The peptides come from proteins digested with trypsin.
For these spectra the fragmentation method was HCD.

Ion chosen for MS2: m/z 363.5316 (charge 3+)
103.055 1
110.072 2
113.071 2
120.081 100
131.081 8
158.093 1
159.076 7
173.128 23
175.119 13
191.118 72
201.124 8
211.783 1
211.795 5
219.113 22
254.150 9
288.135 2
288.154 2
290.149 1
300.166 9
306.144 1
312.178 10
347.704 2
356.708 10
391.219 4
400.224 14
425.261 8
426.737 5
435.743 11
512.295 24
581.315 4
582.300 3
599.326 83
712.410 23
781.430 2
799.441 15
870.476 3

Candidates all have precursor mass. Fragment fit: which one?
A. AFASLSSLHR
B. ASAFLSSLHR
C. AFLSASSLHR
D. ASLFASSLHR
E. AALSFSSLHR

A, peptide AFASLSSLHR.

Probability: 0.99
Matched peaks: 175.119 (y1), 312.178 (y2), 425.261 (y3), 512.295 (y4), 599.326 (y5), 300.166 (y5++), 712.410 (y6), 356.708 (y6++), 799.441 (y7), 400.224 (y7++), 870.476 (y8), 435.743 (y8++), 219.113 (b2), 290.149 (b3), 158.093 (y1-NH3), 581.315 (y5-H2O), 582.300 (y5-NH3), 347.704 (y6-H2O++), 781.430 (y7-H2O), 391.219 (y7-H2O++), 426.737 (y8-H2O++), 191.118 (a2), 131.081 (int AS-CO), 159.076 (int AS), 173.128 (int SL-CO), 201.124 (int SL), 288.135 (int FAS-H2O), 288.154 (int SLS), 306.144 (int FAS), 110.072 (immonium H), 120.081 (immonium F)